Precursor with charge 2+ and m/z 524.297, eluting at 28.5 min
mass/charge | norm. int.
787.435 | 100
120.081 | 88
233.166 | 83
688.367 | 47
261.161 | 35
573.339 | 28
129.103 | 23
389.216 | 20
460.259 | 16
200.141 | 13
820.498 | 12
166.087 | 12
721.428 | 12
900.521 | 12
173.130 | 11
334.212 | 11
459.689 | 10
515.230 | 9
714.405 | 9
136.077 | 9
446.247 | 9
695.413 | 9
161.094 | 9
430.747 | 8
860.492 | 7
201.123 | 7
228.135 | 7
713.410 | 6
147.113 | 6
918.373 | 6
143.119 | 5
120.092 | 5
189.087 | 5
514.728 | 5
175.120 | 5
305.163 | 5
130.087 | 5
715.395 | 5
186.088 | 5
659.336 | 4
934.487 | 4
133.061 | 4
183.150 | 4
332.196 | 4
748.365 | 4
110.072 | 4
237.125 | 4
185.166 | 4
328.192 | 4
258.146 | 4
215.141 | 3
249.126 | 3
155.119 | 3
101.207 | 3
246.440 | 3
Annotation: y_1 147.113, y_3 332.196, y_4 389.216, y_5 460.259, y_6 573.339, y_7 688.367, y_8 787.435, y_9 900.521, b_2 261.161, y_1-H2O 129.103, y_1-NH3 130.087, y_2-NH3 258.146, a_2 233.166, int(GQ) 186.088, imm(F) 120.081
Peptide call: FLVDLAGGQK [0.99]
Molecular formula: C48H78N12O14 | Matched intensity: 64% | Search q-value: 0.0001 | Measured neutral mass: 1046.579 Da

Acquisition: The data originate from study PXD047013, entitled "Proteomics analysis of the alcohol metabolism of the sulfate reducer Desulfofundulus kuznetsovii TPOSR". The sample was sourced from Desulfofundulus sp. TPOSR. Recorded for this sample: strain: TPOSR (DSM 110707); genome: GCF_011393055.1; material: cells; treatment: lactate (20 mM) as electron donor; time: mid-exponential phase. Digestion enzyme: trypsin. Run on Orbitrap Exploris 480, fragmented with HCD.